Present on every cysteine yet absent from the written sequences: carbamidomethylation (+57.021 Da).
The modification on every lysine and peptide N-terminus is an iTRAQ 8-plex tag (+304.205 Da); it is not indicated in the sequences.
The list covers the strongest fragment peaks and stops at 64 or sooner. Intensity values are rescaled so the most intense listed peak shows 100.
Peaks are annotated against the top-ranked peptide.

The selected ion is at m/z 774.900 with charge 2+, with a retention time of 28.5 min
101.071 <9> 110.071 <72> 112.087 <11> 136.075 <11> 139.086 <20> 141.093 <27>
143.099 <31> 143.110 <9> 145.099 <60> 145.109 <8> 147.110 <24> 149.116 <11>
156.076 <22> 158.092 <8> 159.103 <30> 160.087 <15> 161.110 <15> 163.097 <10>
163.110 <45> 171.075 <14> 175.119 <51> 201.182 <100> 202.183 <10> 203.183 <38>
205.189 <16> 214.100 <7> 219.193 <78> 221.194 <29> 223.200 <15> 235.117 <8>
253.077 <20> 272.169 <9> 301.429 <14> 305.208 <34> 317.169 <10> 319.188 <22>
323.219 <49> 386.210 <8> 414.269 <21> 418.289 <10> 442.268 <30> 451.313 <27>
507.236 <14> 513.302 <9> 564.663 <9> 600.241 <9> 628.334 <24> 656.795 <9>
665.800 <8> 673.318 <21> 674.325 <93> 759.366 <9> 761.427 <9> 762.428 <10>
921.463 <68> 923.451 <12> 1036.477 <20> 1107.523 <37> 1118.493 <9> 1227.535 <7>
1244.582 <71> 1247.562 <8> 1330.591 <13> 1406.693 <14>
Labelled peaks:
101.071: Q immonium
110.071: H immonium
112.087: R-NH3 immonium
158.092: y1-NH3
175.119: y1
414.269: a1
442.268: b1
507.236: b6^2+
513.302: b2
628.334: b3
761.427: y6
921.463: y7
1036.477: y8
1107.523: y9
Ranking:
  HADCPQLFTR | secure
Bonds covered: 6 of 9 | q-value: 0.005 | Protein: C type lectin containing domain protein (C7M84_025560, A0A423TY06) | Taxon: Penaeus vannamei | Stretches of unproven order: P5-Q6, L7-T9

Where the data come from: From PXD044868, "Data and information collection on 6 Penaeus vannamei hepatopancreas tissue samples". Biological source: Penaeus vannamei. Sample conditions: material: hepatopancreas; treatment: white spot syndrome virus infection; time: 12 h post infection. Cleavage enzyme: trypsin. Instrument | Q Exactive HF.